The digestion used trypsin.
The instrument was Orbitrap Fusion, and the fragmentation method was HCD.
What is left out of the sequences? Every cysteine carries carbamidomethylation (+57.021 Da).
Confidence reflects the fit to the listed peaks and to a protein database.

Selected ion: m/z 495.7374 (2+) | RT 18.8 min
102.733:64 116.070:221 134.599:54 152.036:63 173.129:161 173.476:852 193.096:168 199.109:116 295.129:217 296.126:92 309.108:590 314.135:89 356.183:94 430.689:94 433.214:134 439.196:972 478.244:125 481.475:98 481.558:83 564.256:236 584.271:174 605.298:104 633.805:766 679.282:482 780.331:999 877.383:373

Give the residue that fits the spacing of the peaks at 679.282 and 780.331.
Gap 101.049: threonine (T), residue mass 101.048.

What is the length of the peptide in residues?
Number of residues: 9.

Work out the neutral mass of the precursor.
First m/z − 1.00728, then × 2: 989.460 Da.

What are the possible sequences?
LPTDMNSGR
Estimated confidence: high

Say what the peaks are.
433.214 = y4; 564.256 = y5 +M; 679.282 = y6 +D; 780.331 = y7 +T; 877.383 = y8 +P; 439.196 = y8^2; 199.109 = internal PT; 296.126 = internal PTD-H2O; 314.135 = internal PTD